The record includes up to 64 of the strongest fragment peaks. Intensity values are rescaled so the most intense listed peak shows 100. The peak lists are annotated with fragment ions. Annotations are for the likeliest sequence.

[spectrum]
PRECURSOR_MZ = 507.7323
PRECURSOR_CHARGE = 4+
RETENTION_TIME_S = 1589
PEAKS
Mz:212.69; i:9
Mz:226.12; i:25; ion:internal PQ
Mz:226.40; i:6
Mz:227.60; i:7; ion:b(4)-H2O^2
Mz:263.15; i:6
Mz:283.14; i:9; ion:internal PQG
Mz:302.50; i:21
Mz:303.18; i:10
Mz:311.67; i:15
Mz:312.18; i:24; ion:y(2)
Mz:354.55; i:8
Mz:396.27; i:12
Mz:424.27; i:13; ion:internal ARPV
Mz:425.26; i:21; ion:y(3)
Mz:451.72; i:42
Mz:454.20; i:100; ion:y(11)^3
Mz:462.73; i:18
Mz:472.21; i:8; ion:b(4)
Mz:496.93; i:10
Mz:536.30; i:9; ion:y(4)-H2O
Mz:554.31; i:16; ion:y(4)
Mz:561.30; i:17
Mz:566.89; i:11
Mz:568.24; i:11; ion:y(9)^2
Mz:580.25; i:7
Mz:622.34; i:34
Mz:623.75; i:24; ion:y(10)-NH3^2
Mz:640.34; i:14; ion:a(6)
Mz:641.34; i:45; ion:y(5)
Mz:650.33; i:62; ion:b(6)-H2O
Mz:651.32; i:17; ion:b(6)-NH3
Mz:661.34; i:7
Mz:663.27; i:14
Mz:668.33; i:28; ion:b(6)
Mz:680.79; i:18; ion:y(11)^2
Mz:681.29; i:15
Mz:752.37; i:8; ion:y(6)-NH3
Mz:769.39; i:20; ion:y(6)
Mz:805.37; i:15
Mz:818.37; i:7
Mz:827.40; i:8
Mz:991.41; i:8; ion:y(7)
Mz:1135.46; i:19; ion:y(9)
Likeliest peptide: EDARPVPQGSC(cys)QSELHR
Confidence in the match: very likely, 90%
Formula: C80H130N28O30S2
Calculated mass: 2026.8949 Da
Matched intensity: 63%
Bonds covered: 9 of 16
Protein match: Insulin-like growth factor-binding protein 4 (IGFBP4, P22692)

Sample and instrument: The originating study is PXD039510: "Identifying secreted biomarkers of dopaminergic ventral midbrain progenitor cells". Organism of origin: Homo sapiens. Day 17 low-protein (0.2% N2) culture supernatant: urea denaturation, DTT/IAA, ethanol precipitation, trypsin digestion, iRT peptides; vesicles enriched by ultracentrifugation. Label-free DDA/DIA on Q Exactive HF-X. Sample details: method: label-free LC-MS/MS, Q Exactive HF-X. Cleaved with trypsin. MS2 fragmentation method: HCD.